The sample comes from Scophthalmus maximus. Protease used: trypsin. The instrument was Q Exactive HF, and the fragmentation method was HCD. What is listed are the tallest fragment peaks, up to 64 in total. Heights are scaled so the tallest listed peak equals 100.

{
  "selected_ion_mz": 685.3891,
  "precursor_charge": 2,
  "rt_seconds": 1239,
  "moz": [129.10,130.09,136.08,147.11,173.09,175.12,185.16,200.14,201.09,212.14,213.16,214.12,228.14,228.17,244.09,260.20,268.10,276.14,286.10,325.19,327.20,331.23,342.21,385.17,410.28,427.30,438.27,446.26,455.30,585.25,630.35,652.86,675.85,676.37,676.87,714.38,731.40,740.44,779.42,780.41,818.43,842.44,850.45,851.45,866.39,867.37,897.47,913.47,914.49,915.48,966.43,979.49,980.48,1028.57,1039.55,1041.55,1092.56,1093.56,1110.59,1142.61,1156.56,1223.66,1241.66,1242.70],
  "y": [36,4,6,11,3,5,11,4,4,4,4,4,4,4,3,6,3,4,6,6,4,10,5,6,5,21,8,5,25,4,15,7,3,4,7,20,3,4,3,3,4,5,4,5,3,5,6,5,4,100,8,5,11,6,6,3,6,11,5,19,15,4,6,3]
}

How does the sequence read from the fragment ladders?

Precursor (2+) at m/z 685.3891: neutral mass 1368.764 Da.

y ladder (C-terminus first), start = water + proton (19.018):
y1 147.11: +128.09 = K
y2 260.20: +113.09 = L/I
y3 331.23: +71.03 = A
y4 446.26: +115.03 = possibly D
y6 630.35: +184.09 = a gap that may be P + S (this step gives no order)
y7 731.40: +101.05 = T
y8 818.43: +87.03 = S
y9 915.48: +97.05 = P
y10 1028.57: +113.09 = L/I
y11 1142.61: +114.04 = N
y12 1241.66: +99.05 = V
Beyond the last y ion, up to the whole peptide (MH+): 128.11 = K

From the N-terminus, the b series, with one proton (1.007) as its origin:
b2 228.17: +227.16 = a gap that may be K + V (this step gives no order)
b3 342.21: +114.04 = N
b4 455.30: +113.09 = L/I
b ion 740.44: +285.14 = a gap that may be E + R, or V + W (this step gives no order)
b ion 1039.55: +299.11 = a gap of unknown composition
b ion 1110.59: +71.04 = A
b ion 1223.66: +113.07 = L/I
Taking water and the last b ion from MH+ leaves 128.10 = K

That gives KVNLPST[gap 184.09][gap 115.03]ALK; these steps do not settle the rest. L = Leu or Ile.

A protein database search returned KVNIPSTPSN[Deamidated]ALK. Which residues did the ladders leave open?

The gap of 184.09 is PS, calculated 184.085.
The gap of 115.03 is N[Deamidated], calculated 115.027.
Whole peptide: calculated 1368.761 Da, measured 1368.764.

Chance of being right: 0.99
Fragment ions: 915.48 y9, 129.10 y1-H2O, 455.30 b4, 427.30 a4, 714.38 y7-NH3, 1142.61 y11, 630.35 y6, 1093.56 b11-NH3, 147.11 y1, 331.23 y3, 438.27 b4-NH3, 676.87 precursor-NH3 2+, 1241.66 y12, 1028.57 y10, 1092.56 b11-H2O, 1039.55 b10, 325.19 b3-NH3, 897.47 y9-H2O, 260.20 y2, 446.26 y4, 1110.59 b11, 342.21 b3, 228.14 internal-NI, 676.37 precursor-H2O 2+, 1223.66 b12, 214.12 internal-VN, 200.14 internal-NI-CO, 228.17 b2, 585.25 internal-PSTPSN[Deamidated], 327.20 internal-VNI, 130.09 y1-NH3, 818.43 y8, 740.44 b7, 731.40 y7